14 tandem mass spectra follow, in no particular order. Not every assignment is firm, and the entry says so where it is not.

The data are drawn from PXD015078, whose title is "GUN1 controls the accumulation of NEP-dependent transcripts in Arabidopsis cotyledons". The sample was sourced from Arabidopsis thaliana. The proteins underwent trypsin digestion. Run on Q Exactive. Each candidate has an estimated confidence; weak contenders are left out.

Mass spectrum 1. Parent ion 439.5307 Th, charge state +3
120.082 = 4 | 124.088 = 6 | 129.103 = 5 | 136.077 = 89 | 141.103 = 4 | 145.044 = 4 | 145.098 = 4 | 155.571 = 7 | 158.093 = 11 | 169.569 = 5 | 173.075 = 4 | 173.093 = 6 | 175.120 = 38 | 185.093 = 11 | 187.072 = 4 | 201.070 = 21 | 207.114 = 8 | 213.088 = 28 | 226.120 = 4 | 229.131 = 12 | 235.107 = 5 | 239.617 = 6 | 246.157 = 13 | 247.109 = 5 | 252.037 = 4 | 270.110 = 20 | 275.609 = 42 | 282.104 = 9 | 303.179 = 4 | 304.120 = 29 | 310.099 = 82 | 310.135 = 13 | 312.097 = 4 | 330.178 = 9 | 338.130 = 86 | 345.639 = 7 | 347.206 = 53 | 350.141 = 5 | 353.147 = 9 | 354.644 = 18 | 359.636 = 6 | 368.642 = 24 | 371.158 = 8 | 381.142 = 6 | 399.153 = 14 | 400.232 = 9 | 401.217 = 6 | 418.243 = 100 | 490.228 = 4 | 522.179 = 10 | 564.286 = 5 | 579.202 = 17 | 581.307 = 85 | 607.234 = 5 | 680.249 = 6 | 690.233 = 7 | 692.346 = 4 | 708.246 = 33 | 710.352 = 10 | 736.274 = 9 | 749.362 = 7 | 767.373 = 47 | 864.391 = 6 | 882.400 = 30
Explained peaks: -
Hits: no peptide assigned

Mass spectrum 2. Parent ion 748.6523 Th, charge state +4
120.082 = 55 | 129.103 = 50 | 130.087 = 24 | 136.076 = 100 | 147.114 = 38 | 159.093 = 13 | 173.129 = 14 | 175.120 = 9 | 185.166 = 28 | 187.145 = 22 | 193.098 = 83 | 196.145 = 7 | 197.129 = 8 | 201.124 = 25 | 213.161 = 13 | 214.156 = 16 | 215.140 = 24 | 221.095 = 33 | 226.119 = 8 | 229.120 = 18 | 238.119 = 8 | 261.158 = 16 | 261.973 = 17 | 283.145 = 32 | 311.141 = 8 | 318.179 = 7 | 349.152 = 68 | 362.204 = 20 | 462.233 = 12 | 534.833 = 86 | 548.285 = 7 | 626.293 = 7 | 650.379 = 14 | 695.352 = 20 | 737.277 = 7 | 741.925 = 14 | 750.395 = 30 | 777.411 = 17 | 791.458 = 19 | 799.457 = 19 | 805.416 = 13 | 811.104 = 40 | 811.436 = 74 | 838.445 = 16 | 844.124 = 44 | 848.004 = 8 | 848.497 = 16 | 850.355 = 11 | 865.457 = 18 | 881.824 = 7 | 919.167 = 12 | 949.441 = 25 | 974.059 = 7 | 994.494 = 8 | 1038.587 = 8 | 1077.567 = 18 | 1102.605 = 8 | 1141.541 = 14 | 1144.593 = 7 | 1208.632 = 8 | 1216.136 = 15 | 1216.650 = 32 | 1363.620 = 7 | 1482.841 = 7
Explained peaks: 147.114: y(1) | 261.158: y(2) | 318.179: y(3) | 799.457: y(8) | 534.833: y(10)++ | 1482.841: y(13) | 741.925: y(13)++ | 791.458: y(14)++ | 848.004: y(15)++ | 777.411: y(21)+++ | 1216.136: y(22)++ | 811.104: y(22)+++ | 844.124: y(23)+++ | 881.824: y(24)+++ | 221.095: b(2) | 349.152: b(3) | 462.233: b(4) | 129.103: y(1)-H2O | 130.087: y(1)-NH3 | 193.098: a(2) | 173.129: internal VT-CO | 185.166: internal IV-CO | 187.145: internal LT-CO | 197.129: internal LT-H2O | 201.124: internal VT | 213.161: internal IV | 215.140: internal LT | 229.120: internal DL | 136.076: imm(Y) | 159.093: imm(W) | 811.436: y(22)+++ isotope
Hits: {"GYQIVTN(-nh3)GTENHLVLWDLRPLGLTGNK": "speculative", "GYQIVTNGTEN(-nh3)HLVLWDLRPLGLTGNK": "speculative"}
The fragments leave the site open.

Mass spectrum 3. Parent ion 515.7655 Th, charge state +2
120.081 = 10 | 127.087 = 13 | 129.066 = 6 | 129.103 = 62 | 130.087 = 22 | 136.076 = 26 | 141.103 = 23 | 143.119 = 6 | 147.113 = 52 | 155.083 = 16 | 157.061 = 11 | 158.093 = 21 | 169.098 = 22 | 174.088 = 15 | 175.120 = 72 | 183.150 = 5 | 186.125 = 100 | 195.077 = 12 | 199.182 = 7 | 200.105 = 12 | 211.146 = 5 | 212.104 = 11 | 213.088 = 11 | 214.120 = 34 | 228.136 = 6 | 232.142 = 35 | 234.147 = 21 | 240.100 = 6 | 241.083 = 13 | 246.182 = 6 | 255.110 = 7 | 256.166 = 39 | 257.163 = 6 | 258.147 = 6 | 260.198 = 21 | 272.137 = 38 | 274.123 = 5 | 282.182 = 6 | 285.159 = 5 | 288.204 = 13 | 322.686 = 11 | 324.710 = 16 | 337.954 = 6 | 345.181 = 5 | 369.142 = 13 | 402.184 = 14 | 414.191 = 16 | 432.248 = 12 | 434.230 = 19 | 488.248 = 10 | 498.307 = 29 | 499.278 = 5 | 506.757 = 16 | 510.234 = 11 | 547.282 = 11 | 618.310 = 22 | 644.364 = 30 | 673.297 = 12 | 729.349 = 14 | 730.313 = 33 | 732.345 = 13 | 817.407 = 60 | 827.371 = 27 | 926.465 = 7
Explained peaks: 147.113: y(1) | 246.182: y(2) | 432.248: y(4) | 547.282: y(5) | 618.310: y(6) | 817.407: y(8) | 214.120: b(2) | 285.159: b(3) | 129.103: y(1)-H2O | 130.087: y(1)-NH3 | 729.349: y(7)-NH3 | 186.125: a(2) | 257.163: a(3) | 506.757: parent-H2O++
Hits: {"NVAQADAS(fo)VK": "good"}
Matched intensity: 35%
Species: Arabidopsis thaliana

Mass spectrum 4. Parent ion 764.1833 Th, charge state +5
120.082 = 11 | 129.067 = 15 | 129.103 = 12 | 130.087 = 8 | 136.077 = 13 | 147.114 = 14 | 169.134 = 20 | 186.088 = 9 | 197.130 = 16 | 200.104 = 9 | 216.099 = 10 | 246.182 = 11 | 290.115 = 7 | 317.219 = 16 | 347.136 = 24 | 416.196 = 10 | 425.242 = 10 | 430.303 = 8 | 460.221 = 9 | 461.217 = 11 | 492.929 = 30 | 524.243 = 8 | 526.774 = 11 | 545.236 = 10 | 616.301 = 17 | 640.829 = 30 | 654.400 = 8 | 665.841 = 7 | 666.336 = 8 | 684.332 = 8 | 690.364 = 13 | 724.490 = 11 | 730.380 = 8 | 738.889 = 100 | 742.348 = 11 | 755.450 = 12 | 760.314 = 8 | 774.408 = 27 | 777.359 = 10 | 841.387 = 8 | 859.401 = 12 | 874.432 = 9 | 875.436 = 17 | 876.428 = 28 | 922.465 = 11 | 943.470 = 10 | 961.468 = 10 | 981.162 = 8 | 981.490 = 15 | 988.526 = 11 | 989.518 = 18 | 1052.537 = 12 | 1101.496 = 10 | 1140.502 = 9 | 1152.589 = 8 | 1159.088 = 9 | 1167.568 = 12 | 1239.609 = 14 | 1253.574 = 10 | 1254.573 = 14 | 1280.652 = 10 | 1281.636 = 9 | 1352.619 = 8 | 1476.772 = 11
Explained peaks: -
Hits: no confident match

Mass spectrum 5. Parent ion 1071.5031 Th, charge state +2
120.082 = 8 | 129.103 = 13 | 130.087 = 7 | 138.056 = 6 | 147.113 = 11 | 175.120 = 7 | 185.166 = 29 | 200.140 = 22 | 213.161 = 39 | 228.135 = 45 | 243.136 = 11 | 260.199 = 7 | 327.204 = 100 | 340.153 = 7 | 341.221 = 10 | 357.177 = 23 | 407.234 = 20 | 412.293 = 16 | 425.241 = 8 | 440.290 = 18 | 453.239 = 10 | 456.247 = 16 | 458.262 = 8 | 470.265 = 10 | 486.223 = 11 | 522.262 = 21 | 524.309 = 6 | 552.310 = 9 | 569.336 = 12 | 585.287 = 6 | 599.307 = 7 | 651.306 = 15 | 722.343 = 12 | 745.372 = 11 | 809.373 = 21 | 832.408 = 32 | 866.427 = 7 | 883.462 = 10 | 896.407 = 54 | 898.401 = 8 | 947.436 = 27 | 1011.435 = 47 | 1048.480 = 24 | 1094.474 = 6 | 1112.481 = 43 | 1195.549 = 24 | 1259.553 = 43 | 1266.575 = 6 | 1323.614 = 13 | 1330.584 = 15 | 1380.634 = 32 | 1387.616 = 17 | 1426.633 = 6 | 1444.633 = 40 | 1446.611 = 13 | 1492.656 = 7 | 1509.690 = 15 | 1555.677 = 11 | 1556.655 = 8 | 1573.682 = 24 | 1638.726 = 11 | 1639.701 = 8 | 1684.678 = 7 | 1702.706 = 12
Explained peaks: 147.113: y(1) | 260.199: y(2) | 407.234: y(3) | 522.262: y(4) | 651.306: y(5) | 722.343: y(6) | 809.373: y(7) | 896.407: y(8) | 1011.435: y(9) | 1112.481: y(10) | 1259.553: y(11) | 1330.584: y(12) | 1387.616: y(13) | 1444.633: y(14) | 1573.682: y(15) | 1702.706: y(16) | 213.161: b(2) | 327.204: b(3) | 440.290: b(4) | 569.336: b(5) | 883.462: b(9) | 129.103: y(1)-H2O | 130.087: y(1)-NH3 | 458.262: y(4)-CH4SO | 745.372: y(7)-CH4SO | 832.408: y(8)-CH4SO | 947.436: y(9)-CH4SO | 1048.480: y(10)-CH4SO | 1094.474: y(10)-H2O | 1195.549: y(11)-CH4SO | 1323.614: y(13)-CH4SO | 1380.634: y(14)-CH4SO | 1426.633: y(14)-H2O | 1555.677: y(15)-H2O | 1556.655: y(15)-NH3 | 1638.726: y(16)-CH4SO | 552.310: b(5)-NH3 | 866.427: b(9)-NH3 | 185.166: a(2) | 412.293: a(4) | 200.140: internal LN-CO | 228.135: internal LN | 243.136: internal LE | 341.221: internal LNL | 357.177: internal NLE | 470.265: internal LNLE | 486.223: internal NLEE | 120.082: imm(F)
Hits: {"VLNLEEGGAFTN(deam)SSAEDM(ox)LK": "firm"}
Matched intensity: 88%
Species: Arabidopsis thaliana

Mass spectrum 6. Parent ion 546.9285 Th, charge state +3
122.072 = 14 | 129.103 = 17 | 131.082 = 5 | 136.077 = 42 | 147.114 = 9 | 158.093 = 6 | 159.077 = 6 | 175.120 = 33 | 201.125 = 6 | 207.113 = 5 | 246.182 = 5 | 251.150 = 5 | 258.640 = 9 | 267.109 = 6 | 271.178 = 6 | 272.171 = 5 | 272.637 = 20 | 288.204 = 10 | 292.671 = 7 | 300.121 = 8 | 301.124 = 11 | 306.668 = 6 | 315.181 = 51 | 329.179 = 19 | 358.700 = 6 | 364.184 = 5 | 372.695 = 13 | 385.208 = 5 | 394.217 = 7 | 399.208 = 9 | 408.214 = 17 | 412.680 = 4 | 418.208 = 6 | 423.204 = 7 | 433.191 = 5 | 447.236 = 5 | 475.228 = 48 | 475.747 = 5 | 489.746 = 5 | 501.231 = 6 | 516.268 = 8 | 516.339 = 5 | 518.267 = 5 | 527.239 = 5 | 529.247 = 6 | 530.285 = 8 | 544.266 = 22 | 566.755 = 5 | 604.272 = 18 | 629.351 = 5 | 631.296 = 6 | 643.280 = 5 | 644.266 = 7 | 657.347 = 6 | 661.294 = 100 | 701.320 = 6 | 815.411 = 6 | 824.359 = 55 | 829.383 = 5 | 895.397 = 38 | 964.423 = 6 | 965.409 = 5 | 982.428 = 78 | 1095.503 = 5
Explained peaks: 175.120: y(1) | 418.208: y(3) | 475.228: y(4) | 604.272: y(5) | 661.294: y(6) | 824.359: y(7) | 412.680: y(7)++ | 895.397: y(8) | 423.204: b(3) | 372.695: b(6)++ | 408.214: b(7)++ | 489.746: b(8)++ | 158.093: y(1)-NH3 | 643.280: y(6)-H2O | 644.266: y(6)-NH3 | 364.184: b(6)-NH3++ | 399.208: b(7)-H2O++ | 251.150: internal HI | 267.109: internal EH | 136.077: imm(Y)
Hits: {"(fo)-HKEHIAAYGEGNER": "fair"}

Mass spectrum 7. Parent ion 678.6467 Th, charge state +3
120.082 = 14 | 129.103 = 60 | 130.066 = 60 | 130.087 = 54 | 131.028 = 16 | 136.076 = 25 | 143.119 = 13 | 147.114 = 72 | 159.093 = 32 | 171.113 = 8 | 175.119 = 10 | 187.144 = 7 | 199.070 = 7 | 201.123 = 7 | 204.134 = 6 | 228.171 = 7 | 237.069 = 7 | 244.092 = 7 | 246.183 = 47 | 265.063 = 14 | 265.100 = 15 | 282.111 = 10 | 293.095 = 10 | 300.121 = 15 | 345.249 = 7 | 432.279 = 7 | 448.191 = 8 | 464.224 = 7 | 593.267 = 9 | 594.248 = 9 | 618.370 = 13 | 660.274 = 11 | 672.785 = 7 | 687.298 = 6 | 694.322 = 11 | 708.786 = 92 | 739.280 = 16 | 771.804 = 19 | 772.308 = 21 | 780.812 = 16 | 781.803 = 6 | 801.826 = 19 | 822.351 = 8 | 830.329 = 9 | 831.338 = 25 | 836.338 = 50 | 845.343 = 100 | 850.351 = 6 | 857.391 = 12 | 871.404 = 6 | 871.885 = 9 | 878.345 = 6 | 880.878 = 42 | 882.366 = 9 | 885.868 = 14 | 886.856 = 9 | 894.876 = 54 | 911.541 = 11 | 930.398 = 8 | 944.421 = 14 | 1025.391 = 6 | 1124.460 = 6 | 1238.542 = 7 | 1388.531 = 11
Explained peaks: 147.114: y(1) | 246.183: y(2) | 345.249: y(3) | 432.279: y(4) | 618.370: y(5) | 739.280: b(6) | 448.191: b(7)++ | 594.248: b(9)++ | 708.786: b(11)++ | 801.826: b(12)++ | 845.343: b(13)++ | 894.876: b(14)++ | 944.421: b(15)++ | 129.103: y(1)-H2O | 130.087: y(1)-NH3 | 228.171: y(2)-H2O | 293.095: b(2)-H2O | 878.345: b(7)-NH3 | 836.338: b(13)-H2O++ | 885.868: b(14)-H2O++ | 201.123: internal VT | 244.092: internal EN | 136.076: imm(Y) | 159.093: imm(W)
Hits: {"M(ox)YVTMD(-h2o)RYENDWSVVK": "speculative", "M(ox)YVT(-h2o)MDRYENDWSVVK": "speculative", "M(ox)YVTMDRYEND(-h2o)WSVVK": "speculative", "M(ox)YVTMDRYE(-h2o)NDWSVVK": "speculative"}
The fragments leave the site open.

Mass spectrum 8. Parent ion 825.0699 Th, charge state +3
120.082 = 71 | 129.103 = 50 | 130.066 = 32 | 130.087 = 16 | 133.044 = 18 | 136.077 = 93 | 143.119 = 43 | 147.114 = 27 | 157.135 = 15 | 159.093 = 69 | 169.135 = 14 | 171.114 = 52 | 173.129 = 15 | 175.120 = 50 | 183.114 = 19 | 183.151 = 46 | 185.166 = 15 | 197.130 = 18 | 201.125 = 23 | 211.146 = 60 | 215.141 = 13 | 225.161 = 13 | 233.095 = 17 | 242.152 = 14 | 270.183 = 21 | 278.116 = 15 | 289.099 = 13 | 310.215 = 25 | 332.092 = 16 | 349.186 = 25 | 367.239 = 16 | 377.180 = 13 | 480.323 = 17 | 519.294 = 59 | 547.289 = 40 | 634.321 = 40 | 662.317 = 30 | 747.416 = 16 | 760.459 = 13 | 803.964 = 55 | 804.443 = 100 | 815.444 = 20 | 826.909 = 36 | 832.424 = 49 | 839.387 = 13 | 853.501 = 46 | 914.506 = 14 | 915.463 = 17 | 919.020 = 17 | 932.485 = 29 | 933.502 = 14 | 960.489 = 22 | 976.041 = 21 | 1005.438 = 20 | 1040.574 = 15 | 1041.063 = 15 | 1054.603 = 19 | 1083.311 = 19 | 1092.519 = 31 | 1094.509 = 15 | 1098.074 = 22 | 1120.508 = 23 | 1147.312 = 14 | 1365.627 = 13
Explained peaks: 175.120: y(1) | 349.186: y(3) | 519.294: y(5) | 634.321: y(6) | 747.416: y(7) | 932.485: y(9) | 1092.519: y(10) | 1365.627: y(12) | 171.114: b(2) | 270.183: b(3) | 367.239: b(4) | 480.323: b(5) | 915.463: y(9)-NH3 | 143.119: a(2) | 310.215: internal LVP | 133.044: imm(C(cam)) | 159.093: imm(W)
Hits: {"GLVPLVGS(fo)NNESWC(cam)QGLDGLSSR": "fair", "GLVPLVGSNNES(fo)WC(cam)QGLDGLSSR": "speculative"}
The fragments leave the site open.

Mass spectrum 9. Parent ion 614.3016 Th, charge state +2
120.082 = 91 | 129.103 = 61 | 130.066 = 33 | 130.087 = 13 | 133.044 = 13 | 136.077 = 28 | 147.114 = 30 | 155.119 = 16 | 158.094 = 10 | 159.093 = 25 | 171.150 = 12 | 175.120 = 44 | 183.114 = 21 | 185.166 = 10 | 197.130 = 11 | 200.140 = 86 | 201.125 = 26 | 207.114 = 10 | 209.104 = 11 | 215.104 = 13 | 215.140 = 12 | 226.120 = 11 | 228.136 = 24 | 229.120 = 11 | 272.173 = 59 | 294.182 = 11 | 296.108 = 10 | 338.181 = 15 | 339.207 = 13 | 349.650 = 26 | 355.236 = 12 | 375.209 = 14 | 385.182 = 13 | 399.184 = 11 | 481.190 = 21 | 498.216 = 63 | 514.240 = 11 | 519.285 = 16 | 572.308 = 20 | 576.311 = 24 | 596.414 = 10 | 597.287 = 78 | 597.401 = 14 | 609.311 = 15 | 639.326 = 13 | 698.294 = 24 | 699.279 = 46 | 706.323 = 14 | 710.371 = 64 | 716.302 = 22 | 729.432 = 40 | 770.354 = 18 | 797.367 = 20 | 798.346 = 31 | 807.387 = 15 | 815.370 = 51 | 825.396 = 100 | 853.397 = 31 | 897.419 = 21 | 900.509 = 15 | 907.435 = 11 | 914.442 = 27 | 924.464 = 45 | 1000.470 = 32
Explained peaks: -
Hits: unknown

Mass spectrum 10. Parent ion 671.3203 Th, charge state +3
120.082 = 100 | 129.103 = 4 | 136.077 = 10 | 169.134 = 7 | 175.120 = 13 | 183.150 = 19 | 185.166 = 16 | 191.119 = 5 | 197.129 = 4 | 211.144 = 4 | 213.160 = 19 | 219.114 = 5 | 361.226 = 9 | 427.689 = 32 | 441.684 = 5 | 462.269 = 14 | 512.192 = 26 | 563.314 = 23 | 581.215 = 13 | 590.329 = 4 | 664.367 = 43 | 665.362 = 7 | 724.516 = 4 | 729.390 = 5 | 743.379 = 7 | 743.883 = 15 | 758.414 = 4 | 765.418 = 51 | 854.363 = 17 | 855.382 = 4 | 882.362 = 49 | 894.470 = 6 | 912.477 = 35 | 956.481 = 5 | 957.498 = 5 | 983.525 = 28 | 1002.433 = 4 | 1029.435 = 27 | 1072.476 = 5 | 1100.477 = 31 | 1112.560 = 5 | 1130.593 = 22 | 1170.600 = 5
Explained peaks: 175.120: y(1) | 361.226: y(3) | 462.269: y(4) | 563.314: y(5) | 664.367: y(6) | 765.418: y(7) | 912.477: y(8) | 983.525: y(9) | 1130.593: y(10) | 512.192: b(4) | 882.362: b(7) | 441.684: b(7)++ | 1029.435: b(8) | 1100.477: b(9) | 894.470: y(8)-H2O | 1112.560: y(10)-H2O | 1072.476: a(9) | 183.150: internal PI-CO | 191.119: internal FA-CO | 211.144: internal PI | 219.114: internal FA | 120.082: imm(F)
Hits: {"C(pyrocam)RPDC(cam)PIFAFTTTTSVR": "fair"}

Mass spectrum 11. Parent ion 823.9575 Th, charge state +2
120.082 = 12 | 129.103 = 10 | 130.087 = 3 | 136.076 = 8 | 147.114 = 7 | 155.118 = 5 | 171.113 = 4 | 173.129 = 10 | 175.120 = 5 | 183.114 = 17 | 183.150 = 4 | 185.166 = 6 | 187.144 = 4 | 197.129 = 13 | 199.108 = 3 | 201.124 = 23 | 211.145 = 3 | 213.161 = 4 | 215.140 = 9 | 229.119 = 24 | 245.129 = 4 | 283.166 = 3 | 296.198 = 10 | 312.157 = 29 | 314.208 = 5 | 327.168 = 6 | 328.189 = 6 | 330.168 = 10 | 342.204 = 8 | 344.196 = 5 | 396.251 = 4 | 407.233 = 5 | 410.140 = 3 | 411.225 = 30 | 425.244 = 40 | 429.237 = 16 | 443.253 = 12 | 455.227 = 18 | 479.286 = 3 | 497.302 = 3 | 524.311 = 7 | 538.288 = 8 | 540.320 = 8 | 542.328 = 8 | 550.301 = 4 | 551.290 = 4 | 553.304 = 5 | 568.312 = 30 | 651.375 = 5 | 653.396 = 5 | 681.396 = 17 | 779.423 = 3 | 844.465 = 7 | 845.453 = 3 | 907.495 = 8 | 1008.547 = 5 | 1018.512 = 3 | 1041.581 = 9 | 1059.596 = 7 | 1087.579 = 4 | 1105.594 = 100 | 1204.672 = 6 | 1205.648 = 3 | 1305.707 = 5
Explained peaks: 147.114: y(1) | 538.288: y(4) | 651.375: y(5) | 779.423: y(6) | 907.495: y(8) | 1008.547: y(9) | 1105.594: y(10) | 553.304: y(10)++ | 1204.672: y(11) | 1305.707: y(12) | 229.119: b(2) | 342.204: b(3) | 443.253: b(4) | 542.328: b(5) | 129.103: y(1)-H2O | 130.087: y(1)-NH3 | 1087.579: y(10)-H2O | 425.244: b(4)-H2O | 524.311: b(5)-H2O | 201.124: a(2) | 314.208: a(3) | 171.113: internal PT-CO | 187.144: internal IT-CO | 197.129: internal VP | 199.108: internal PT | 215.140: internal IT | 312.157: internal DIT-H2O | 327.168: internal PTGA | 330.168: internal DIT | 429.237: internal DITV | 455.227: internal PTGAQ | 568.312: internal PTGAQI | 136.076: imm(Y)
Hits: {"IDITVPTGAQIIYS(fo)K": "good"}
Matched intensity: 68%
Species: Arabidopsis thaliana

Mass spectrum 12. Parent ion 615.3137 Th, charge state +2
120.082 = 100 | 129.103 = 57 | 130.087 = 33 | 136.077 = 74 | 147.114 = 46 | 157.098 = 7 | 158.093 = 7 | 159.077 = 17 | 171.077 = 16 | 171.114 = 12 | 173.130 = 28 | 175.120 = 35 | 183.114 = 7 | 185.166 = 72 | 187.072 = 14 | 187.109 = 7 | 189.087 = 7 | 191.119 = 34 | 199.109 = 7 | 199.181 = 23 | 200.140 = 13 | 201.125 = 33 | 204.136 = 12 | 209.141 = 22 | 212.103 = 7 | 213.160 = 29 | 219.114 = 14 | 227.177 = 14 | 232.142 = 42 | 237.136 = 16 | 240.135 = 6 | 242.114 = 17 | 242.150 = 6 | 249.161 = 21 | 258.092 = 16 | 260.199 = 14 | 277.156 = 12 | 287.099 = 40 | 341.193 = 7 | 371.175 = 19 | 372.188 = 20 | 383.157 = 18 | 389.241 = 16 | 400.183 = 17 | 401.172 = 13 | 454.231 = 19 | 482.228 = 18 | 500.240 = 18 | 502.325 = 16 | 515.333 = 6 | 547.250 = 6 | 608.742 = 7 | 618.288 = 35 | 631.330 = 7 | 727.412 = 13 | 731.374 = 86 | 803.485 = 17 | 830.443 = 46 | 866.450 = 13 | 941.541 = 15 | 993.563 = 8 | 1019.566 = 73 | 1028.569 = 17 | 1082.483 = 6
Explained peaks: 175.120: y(1) | 232.142: y(2) | 547.250: y(5) | 618.288: y(6) | 731.374: y(7) | 830.443: y(8) | 287.099: b(3) | 400.183: b(4) | 158.093: y(1)-NH3 | 383.157: b(4)-NH3 | 482.228: b(5)-NH3 | 372.188: a(4)
Hits: {"N(deam)GNLVLAEADGR": "tentative", "NGN(deam)LVLAEADGR": "tentative"}
The fragments leave the site open.

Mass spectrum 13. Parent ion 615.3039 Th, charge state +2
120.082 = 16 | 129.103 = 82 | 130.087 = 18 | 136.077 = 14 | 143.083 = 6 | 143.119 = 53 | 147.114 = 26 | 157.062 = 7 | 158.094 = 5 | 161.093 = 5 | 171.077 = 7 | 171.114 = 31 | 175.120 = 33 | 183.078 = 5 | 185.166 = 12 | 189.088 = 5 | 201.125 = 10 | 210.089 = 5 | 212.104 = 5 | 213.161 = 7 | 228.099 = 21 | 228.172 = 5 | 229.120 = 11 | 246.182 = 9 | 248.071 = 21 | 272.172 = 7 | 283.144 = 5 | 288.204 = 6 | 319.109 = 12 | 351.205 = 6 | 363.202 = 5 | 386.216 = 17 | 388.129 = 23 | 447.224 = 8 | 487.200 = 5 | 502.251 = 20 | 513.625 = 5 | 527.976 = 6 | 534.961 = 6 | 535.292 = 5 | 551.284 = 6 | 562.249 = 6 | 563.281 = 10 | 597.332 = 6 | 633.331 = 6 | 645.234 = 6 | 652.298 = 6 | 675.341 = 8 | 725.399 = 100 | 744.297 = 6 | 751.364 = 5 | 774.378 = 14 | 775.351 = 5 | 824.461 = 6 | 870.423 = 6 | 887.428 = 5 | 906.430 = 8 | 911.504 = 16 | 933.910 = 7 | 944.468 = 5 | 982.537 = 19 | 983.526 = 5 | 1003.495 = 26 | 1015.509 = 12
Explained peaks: 175.120: y(1) | 725.399: y(7) | 363.202: y(7)++ | 824.461: y(8) | 911.504: y(9) | 982.537: y(10) | 248.071: b(2) | 319.109: b(3) | 158.094: y(1)-NH3 | 388.129: b(4)-H2O | 487.200: b(5)-H2O | 551.284: internal PPAVAD
Hits: {"SC(cam)ASVPPAVADR": "good"}
Matched intensity: 29%
Species: Arabidopsis thaliana
Termini: one end was not made by the enzyme

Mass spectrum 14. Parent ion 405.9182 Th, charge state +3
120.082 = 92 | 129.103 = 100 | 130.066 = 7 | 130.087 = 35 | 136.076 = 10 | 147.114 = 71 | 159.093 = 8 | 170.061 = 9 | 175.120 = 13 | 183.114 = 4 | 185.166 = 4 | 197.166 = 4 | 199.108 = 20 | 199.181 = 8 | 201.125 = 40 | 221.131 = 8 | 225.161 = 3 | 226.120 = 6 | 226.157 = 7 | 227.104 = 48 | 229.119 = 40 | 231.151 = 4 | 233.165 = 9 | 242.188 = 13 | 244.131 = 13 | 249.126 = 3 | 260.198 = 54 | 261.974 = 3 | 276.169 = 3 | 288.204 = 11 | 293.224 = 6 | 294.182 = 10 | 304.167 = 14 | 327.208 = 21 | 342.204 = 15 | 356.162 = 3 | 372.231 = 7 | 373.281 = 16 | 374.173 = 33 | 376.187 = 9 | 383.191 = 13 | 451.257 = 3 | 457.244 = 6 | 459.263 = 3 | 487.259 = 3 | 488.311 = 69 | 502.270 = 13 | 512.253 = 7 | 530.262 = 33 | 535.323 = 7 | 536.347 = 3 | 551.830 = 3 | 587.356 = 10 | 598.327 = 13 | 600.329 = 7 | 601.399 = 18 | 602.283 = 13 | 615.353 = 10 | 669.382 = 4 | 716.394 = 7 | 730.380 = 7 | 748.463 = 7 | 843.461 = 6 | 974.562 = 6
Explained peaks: 147.114: y(1) | 260.198: y(2) | 373.281: y(3) | 488.311: y(4) | 601.399: y(5) | 748.463: y(6) | 974.562: y(8) | 551.830: y(9)++ | 242.188: b(2) | 615.353: b(5) | 843.461: b(7) | 535.323: b(9)++ | 129.103: y(1)-H2O | 130.087: y(1)-NH3 | 225.161: b(2)-NH3 | 451.257: b(4)-NH3 | 598.327: b(5)-NH3 | 587.356: a(5) | 199.108: internal PE-CO | 201.125: internal ID-CO | 226.157: internal KP | 227.104: internal PE | 229.119: internal ID | 342.204: internal IDI | 356.162: internal PEF-H2O | 374.173: internal PEF | 376.187: internal FID | 487.259: internal PEFI | 502.270: internal KPEF | 602.283: internal PEFID | 120.082: imm(F)
Hits: {"LKPEFIDIIK": "firm"}
Matched intensity: 74%
Species: Arabidopsis thaliana
Termini: one end was not made by the enzyme